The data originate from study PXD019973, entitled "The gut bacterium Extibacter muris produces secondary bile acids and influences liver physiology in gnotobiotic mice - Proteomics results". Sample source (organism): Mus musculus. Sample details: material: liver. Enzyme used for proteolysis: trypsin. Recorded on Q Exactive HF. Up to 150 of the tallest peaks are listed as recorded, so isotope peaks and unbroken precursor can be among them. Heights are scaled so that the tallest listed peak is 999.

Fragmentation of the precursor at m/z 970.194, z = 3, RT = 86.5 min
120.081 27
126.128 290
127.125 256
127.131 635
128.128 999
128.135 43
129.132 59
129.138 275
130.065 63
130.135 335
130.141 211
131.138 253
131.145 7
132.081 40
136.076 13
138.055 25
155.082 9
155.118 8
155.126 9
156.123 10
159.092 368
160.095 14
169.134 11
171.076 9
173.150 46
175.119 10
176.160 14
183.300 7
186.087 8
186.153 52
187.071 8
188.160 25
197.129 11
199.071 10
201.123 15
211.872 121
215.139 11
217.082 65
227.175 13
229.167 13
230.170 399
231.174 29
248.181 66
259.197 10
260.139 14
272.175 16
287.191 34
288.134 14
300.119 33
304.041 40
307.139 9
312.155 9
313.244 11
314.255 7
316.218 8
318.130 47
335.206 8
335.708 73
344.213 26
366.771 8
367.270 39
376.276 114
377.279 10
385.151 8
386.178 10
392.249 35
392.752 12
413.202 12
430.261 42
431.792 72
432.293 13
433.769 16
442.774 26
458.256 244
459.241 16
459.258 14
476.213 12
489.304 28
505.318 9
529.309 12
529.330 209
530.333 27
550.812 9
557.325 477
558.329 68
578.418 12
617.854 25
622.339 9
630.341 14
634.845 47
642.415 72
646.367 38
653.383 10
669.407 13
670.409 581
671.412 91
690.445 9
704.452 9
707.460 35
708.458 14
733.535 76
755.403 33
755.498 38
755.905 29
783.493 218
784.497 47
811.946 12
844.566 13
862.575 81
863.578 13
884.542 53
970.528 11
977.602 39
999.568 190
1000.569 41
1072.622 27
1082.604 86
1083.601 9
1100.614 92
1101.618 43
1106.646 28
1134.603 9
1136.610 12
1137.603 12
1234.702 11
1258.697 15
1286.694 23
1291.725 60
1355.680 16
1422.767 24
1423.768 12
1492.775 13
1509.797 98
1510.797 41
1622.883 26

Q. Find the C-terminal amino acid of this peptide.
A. Lysine, symbol K.

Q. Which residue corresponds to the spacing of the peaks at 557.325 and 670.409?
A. Taking the difference yields 113.084, in agreement with leucine or isoleucine (L/I), residue mass 113.084.

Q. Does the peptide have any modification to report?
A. Yes, it is modified: a TMT 6/10/11-plex tag on the N-terminus, a TMT 6/10/11-plex tag on K19 and a TMT 6/10/11-plex tag on K20.

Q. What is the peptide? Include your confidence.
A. [TMT6plex]-GGNVLITDTWISMGQEDEK[TMT6plex]K[TMT6plex]
P(correct): 99%

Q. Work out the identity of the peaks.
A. reporter = 126.128, reporter = 127.125, reporter = 127.131, reporter = 128.128, reporter = 128.135, reporter = 129.132, reporter = 129.138, reporter = 130.135, reporter = 130.141, reporter = 131.138, reporter = 131.145, Imm-W = 159.092, Imm-W isotope = 160.095, int. GQ = 186.087, int. IT-H2O = 197.129, int. TD-H2O = 199.071, int. IS = 201.123, int. IT = 215.139, int. TD = 217.082, int. LI = 227.175, cleaved tag = 230.170, cleaved tag isotope = 231.174, a1 = 259.197, int. TW-CO = 260.139, b1 = 287.191, int. TW = 288.134, int. TDT-H2O = 300.119, a2 = 316.218, int. TDT = 318.130, b2 = 344.213, y2 2+ = 367.270, y1 = 376.276, y1 isotope = 377.279, a3 = 430.261, y3 2+ = 431.792, y3 2+ isotope = 432.293, b3 = 458.256, b3 isotope = 459.258, y4 2+ = 489.304, a4 = 529.330, a4 isotope = 530.333, b4 = 557.325, b4 isotope = 558.329, y6 2+ = 617.854, a5 = 642.415, y7 2+ = 646.367, b5-NH3 = 653.383, b5 = 670.409, b5 isotope = 671.412, y2 = 733.535, y9 2+ = 755.403, a6 = 755.498, y9 2+ isotope = 755.905, b6 = 783.493, b6 isotope = 784.497, y10 2+ = 811.946, y3-H2O = 844.566, y3 = 862.575, y3 isotope = 863.578, b7 = 884.542, y4 = 977.602, b8 = 999.568, b8 isotope = 1000.569, a9 = 1072.622, b9-H2O = 1082.604, b9-H2O isotope = 1083.601, b9 = 1100.614, b9 isotope = 1101.618, y5 = 1106.646, y6 = 1234.702, a10 = 1258.697, b10 = 1286.694, y7 = 1291.725, y8 = 1422.767, y8 isotope = 1423.768, y9-NH3 = 1492.775, y9 = 1509.797, y9 isotope = 1510.797, y10 = 1622.883

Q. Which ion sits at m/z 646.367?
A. The signal at m/z 646.367 corresponds to y7 2+, namely the last 7 residues (GQEDEKK), charge 2+.

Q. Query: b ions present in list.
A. b1, b2, b3, b4, b5, b6, b7, b8, b9 and b10.